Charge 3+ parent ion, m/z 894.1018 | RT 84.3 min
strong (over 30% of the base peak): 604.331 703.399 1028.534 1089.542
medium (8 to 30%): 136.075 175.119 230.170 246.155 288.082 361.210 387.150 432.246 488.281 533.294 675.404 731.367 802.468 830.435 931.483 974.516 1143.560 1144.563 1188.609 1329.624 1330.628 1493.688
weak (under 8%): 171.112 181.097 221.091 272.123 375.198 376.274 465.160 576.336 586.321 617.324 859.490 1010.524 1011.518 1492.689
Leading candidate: (tmt)-MATAVVGDDVYGEDPTVNELEAR, 99%
Modifications: a TMT 6/10/11-plex tag on the N-terminus; Theoretical neutral mass: 2679.2901 Da; Mass error: -2.4 ppm; Share of listed intensity explained: 98%; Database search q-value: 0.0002; Taxon: Drosophila melanogaster; Order not shown by the fragments: G12-E13
Fragment ions: 175.119 is y1 | 246.155 is y2 | 375.198 is y3 | 488.281 is y4 | 617.324 is y5 | 731.367 is y6 | 830.435 is y7 | 931.483 is y8 | 1028.534 is y9 | 1143.560 is y10 | 1329.624 is y12 | 1492.689 is y13 | 361.210 is b1 | 432.246 is b2 | 533.294 is b3 | 604.331 is b4 | 703.399 is b5 | 802.468 is b6 | 859.490 is b7 | 974.516 is b8 | 1089.542 is b9 | 1188.609 is b10 | 1010.524 is y9-H2O | 586.321 is b4-H2O | 576.336 is a4 | 675.404 is a5 | 171.112 is int AV | 221.091 is int YG | 272.123 is int VGD | 288.082 is int GDD | 387.150 is int VGDD | 465.160 is int YGED | 136.075 is imm Y | 230.170 is tag ion | 1144.563 is y10+i | 1330.628 is y12+i | 1493.688 is y13+i

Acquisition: The sample under study is from Drosophila melanogaster. Experimental condition: run type: fraction series; strain: w1118; material: thorax (skeletal muscle), male; mixed conditions: age 1 week and 8 weeks; fraction: 2. Protein cleavage by trypsin. Instrument and fragmentation method: Orbitrap Fusion, HCD.